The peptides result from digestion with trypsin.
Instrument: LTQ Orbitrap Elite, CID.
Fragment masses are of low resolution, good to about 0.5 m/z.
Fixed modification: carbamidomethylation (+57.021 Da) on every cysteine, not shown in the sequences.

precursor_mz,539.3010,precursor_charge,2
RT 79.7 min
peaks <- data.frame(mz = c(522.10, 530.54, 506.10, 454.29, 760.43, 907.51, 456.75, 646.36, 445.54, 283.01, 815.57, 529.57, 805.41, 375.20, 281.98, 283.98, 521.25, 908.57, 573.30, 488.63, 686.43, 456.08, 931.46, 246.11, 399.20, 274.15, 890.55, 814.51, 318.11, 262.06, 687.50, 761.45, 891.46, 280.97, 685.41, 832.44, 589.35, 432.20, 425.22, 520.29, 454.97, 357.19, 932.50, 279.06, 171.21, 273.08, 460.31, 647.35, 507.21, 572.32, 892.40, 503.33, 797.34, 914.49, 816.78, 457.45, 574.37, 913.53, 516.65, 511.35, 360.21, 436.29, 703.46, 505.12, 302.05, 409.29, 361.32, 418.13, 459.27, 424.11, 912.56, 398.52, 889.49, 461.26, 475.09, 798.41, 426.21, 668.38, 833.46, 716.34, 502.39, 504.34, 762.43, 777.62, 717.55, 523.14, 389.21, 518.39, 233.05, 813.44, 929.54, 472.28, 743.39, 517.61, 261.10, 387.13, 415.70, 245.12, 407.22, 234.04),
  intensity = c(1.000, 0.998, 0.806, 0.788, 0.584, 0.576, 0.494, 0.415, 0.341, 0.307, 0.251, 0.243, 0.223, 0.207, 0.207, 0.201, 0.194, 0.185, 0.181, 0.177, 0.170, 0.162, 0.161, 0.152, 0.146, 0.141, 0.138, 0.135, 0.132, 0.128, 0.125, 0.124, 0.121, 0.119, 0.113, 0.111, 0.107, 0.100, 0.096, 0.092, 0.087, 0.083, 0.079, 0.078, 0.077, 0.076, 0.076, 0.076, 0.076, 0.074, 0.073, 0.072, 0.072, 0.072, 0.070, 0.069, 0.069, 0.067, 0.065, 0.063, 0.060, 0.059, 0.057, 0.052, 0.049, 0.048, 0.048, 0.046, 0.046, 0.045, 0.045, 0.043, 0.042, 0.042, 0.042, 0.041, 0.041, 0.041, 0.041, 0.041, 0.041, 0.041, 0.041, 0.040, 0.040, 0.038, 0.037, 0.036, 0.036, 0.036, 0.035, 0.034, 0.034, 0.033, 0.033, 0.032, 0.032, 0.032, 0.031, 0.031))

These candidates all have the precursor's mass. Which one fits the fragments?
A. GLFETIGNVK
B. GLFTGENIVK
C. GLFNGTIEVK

C: GLFNGTIEVK. Matching b and y ions: 10 for A, 9 for B and 14 for C.

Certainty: confident, 99%
Annotation: 246.11 is y2; 375.20 is y3; 589.35 is y5; 646.36 is y6; 760.43 is y7; 907.51 is y8; 454.29 is y8++; 171.21 is b2; 318.11 is b3; 432.20 is b4; 703.46 is b7; 832.44 is b8; 931.46 is b9; 357.19 is y3-H2O; 743.39 is y7-NH3; 889.49 is y8-H2O; 472.28 is b5-NH3; 573.30 is b6-NH3; 685.41 is b7-H2O; 686.43 is b7-NH3; 913.53 is b9-H2O; 914.49 is b9-NH3; 530.54 is precursor-H2O++; 574.37 is b6-NH3 isotope; 647.35 is y6 isotope; 761.45 is y7 isotope; 833.46 is b8 isotope; 908.57 is y8 isotope; 932.50 is b9 isotope